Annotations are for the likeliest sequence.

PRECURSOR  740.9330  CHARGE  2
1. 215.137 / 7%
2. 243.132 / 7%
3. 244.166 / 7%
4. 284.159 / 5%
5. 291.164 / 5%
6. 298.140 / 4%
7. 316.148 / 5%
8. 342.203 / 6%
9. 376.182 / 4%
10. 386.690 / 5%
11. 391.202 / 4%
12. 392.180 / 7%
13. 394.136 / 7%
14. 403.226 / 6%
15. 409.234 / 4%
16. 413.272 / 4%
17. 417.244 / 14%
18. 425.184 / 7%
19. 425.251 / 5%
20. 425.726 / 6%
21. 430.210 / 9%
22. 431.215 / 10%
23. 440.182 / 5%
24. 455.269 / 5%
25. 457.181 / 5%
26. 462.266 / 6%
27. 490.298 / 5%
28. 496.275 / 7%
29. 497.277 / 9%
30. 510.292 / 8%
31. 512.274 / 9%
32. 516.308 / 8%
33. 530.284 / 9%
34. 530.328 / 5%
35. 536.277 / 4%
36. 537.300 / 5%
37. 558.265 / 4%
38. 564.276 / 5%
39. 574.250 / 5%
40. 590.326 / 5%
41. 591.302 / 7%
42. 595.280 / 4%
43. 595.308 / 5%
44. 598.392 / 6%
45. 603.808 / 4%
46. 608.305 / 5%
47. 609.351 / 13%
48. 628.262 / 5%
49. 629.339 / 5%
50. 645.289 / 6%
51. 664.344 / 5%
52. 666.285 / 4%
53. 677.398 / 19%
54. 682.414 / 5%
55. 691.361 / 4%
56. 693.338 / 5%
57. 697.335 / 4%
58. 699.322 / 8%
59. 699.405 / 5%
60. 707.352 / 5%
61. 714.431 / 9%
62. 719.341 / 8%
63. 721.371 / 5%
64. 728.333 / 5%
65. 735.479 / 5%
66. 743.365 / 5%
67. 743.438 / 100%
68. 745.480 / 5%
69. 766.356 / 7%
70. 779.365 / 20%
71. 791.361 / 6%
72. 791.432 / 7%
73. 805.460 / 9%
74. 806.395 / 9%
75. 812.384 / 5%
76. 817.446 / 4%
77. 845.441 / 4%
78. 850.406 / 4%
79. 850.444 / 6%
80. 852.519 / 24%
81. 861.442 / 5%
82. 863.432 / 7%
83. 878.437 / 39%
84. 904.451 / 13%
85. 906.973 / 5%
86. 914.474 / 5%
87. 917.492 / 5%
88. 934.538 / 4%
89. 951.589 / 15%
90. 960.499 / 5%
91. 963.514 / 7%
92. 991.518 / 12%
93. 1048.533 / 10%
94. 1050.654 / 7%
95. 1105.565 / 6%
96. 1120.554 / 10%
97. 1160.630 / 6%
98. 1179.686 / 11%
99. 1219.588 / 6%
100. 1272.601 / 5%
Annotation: 852.52 is y8+, 951.59 is y9+, 1179.69 is y11+, 431.22 is b4+, 530.28 is b5+, 512.27 is b5-H2O+, 1050.65 is y10+, 244.17 is y2+, 284.16 is b3-H2O+
Peptide matches:
1. STLEVVLPEAVVPK (confidence 90%)
Monoisotopic mass: 1479.8548 Da | Mass error: -2.3 ppm | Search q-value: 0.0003 | Stretches of unproven order: S1-L3, L7-V12, P13-K14

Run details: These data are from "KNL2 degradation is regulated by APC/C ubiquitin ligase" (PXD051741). Source species: Arabidopsis thaliana. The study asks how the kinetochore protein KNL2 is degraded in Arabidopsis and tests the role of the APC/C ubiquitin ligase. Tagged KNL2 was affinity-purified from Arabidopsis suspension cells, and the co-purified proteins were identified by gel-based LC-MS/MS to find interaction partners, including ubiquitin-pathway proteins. Recorded for this sample: extract: IgG bead affinity purification, in-gel tryptic digest. For digestion, trypsin was used. Instrument of acquisition: maXis.